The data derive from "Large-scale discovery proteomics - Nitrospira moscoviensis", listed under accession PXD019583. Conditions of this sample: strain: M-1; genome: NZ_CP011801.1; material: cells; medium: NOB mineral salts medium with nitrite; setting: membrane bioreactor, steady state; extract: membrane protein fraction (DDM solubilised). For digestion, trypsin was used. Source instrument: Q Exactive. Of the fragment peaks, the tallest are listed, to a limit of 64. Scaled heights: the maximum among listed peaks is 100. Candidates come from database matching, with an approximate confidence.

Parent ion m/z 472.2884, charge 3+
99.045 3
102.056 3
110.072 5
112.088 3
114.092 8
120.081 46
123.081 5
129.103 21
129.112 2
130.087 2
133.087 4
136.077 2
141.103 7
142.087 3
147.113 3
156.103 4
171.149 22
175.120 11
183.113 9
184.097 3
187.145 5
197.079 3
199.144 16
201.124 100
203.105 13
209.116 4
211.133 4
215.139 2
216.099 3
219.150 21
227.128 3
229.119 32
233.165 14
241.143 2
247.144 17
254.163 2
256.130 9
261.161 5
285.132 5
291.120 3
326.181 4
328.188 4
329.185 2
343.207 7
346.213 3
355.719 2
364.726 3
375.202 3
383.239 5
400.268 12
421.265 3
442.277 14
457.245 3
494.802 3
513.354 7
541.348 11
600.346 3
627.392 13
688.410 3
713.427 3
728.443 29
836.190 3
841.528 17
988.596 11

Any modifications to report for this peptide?
No.

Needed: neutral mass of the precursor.
The calculation (m/z − 1.00728) × 3 returns 1413.843 Da.

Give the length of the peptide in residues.
It has 12 residues.

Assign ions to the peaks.
147.113 → y1
400.268 → y3
513.354 → y4
627.392 → y5
728.443 → y6
364.726 → y6^2
841.528 → y7
421.265 → y7^2
988.596 → y8
494.802 → y8^2
229.119 → b2
328.188 → b3
129.103 → y1-18
130.087 → y1-17
383.239 → y3-17
355.719 → y6-18^2
201.124 → a2
171.149 → internal VV-28
187.145 → internal LT-28
199.144 → internal VV
215.139 → internal LT
216.099 → internal TN
219.150 → internal VF-28
233.165 → internal FL-28
247.144 → internal VF
254.163 → internal PR
261.161 → internal FL
329.185 → internal LTN
346.213 → internal VVF
112.088 → R-17 immonium
120.081 → F immonium

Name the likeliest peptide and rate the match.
{"DLVVFLTNLPRK": "99%"}

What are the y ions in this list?
y1, y3, y4, y5, y6, y7 and y8.

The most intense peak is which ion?
The ion a2 accounts for m/z 201.124: the first 2 residues (DL), charge 1+, minus CO.

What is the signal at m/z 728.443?
The signal at m/z 728.443 is annotated y6: the last 6 residues (TNLPRK), charge 1+.